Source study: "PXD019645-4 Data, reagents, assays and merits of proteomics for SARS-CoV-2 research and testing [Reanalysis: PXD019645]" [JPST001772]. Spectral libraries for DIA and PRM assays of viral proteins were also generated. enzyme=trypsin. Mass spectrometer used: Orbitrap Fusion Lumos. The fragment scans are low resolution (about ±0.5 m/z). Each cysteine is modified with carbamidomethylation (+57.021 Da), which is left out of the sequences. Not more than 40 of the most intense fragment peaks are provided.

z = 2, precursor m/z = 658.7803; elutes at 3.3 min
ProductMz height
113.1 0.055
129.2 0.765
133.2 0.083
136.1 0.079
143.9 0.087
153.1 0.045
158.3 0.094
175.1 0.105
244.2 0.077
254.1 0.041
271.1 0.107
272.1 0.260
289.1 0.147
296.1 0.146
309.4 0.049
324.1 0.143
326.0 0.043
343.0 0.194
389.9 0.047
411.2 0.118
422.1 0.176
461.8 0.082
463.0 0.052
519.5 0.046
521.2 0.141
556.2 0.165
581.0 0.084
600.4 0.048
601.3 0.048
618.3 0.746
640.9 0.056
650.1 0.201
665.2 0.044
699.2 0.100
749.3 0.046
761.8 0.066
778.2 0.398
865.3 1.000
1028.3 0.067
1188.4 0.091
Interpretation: KCYSCPVCSR
Confidence: 99%
Modified residues: only the fixed ones; Molecular formula: C52H85N17O17S3; Cleavages seen: 8 of 9; Neutral mass: 1315.546 Da; Order not fixed by the main ion series: C8-S9
Interpreted peaks: y7 865.3, y5 618.3, y6 778.2, b2-NH3 272.1, y3 422.1, b2 289.1, y4 521.2, b2-H2O 271.1, y1 175.1, b5 699.2, y9 1188.4, Imm-Y 136.1, y2-H2O 244.2, y8 1028.3, y5-NH3 601.3, y5-H2O 600.4